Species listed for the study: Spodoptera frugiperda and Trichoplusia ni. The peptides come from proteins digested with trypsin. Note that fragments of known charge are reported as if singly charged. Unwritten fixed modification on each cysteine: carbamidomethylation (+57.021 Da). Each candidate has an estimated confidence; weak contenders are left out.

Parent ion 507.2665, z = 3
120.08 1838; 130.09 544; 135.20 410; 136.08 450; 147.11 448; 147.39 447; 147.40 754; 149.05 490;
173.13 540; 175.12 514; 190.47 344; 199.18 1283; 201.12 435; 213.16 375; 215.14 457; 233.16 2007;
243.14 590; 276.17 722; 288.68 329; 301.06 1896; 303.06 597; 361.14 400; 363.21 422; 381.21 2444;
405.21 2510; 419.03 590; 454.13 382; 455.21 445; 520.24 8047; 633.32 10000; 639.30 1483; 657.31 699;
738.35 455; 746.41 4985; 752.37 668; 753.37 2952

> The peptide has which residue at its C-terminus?
Arginine, symbol R.

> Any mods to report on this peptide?
The answer is no.

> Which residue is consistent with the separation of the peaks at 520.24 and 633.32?
Gap 113.08: leucine or isoleucine (L/I), residue mass 113.08.

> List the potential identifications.
TTIEETVIIDETR (high, 99%)

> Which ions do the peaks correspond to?
y1: 175.12
y2: 276.17
y3: 405.21
y4: 520.24
y5: 633.32
y6: 746.41
b6-H2O: 657.31
internal-TV-CO: 173.13
internal-TV: 201.12
internal-VI: 213.16
internal-TI: 215.14
internal-IE: 243.14

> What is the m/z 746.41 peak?
m/z 746.41 is assigned as y6, that is, the last 6 residues (IIDETR), charge 1+.

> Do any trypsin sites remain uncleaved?
Missed sites: 0.

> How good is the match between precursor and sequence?
Expected m/z 507.2665; deviation 0.0 ppm.

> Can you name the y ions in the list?
y1, y2, y3, y4, y5 and y6.